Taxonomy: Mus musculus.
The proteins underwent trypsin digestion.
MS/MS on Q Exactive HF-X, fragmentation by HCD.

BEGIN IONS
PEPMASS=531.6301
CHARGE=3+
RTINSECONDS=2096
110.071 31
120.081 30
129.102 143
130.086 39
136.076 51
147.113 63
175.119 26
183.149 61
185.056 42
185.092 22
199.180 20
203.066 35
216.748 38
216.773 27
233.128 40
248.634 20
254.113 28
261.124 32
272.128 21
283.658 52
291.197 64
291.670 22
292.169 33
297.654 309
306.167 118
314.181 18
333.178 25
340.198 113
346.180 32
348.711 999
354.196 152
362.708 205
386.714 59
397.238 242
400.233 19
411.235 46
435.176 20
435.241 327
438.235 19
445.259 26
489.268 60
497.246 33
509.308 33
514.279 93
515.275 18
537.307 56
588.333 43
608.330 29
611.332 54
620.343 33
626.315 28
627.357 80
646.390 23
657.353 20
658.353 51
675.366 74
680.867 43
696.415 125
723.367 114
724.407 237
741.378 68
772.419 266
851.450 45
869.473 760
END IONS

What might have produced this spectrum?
{"DRKNPLPPSVGVADK": "confident, 99%"}

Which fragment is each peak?
y9 = 869.47, y9++ = 435.24, b5-NH3++ = 297.65, y8 = 772.42, b6 = 724.41, b6++ = 362.71, b6-NH3++ = 354.20, y1-H2O = 129.10, a6 = 696.42, b5++ = 306.17, int. KNP = 340.20, b4 = 514.28, y7 = 675.37, y1 = 147.11, y5 = 489.27, y8++ = 386.71, int. PPSVGV = 537.31, b5 = 611.33, b7++ = 411.24, y9-H2O = 851.45, y6 = 588.33, y1-NH3 = 130.09, b4-NH3 = 497.25, y3 = 333.18, int. PS = 185.09, y7-H2O = 657.35, b4-H2O++ = 248.63, int. PPSVG = 438.24, b3 = 400.23

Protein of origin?
SERPINE1 mRNA-binding protein 1 (Serbp1, Q9CY58), residues 77 to 91.

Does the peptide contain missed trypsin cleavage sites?
Yes, 2: after R2 and K3.

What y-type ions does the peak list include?
y1, y3, y5, y6, y7, y8 and y9.